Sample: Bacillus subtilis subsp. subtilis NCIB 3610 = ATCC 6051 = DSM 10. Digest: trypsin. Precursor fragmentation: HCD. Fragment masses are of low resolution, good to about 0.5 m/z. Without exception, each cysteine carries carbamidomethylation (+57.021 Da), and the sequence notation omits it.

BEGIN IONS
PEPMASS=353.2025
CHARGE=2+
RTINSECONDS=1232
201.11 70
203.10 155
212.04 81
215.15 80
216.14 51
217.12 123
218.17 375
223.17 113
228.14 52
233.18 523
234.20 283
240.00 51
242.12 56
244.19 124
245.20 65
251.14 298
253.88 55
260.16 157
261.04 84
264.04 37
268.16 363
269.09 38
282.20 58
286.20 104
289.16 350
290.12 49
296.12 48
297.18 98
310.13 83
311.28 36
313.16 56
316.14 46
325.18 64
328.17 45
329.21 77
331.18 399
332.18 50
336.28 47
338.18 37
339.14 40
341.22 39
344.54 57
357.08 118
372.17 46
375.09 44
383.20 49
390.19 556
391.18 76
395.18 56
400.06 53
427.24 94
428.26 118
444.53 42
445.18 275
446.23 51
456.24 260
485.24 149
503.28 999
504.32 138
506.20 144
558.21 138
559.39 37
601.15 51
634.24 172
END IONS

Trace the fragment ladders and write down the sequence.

The precursor's neutral mass is 704.390 Da, given m/z 353.2025 and charge 2+.

Starting from water plus a proton (19.018), the y series reads from the C-terminus:
y2 218.17: +199.15 = a gap that may be A + K/Q (this step gives no order)
y3 289.16: +70.99 = A
y4 390.19: +101.03 = T
y5 503.28: +113.09 = L/I
y6 634.24: +130.96 = M
Remainder from the last y ion to MH+: 71.16 = A

b ladder, read from the N-terminal end, beginning with a proton (1.007):
b2 203.10: +202.09 = a gap that may be A + M, or D + S, or T + T (this step gives no order)
b3 316.14: +113.04 = L/I

These steps get as far as AMLTA[gap 199.15], leaving the gaps open. Each L may be isoleucine.

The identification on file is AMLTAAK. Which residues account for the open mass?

AK weighs 199.132, for the gap of 199.15.
Whole peptide: calculated 704.389 Da, measured 704.390.

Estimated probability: 99%
Fragment matches: {"201.11": "y2-NH3", "203.10": "b2", "218.17": "y2", "289.16": "y3", "316.14": "b3", "372.17": "y4-H2O", "390.19": "y4", "391.18": "y4 M+1", "485.24": "y5-H2O", "503.28": "y5", "504.32": "y5 M+1", "634.24": "y6"}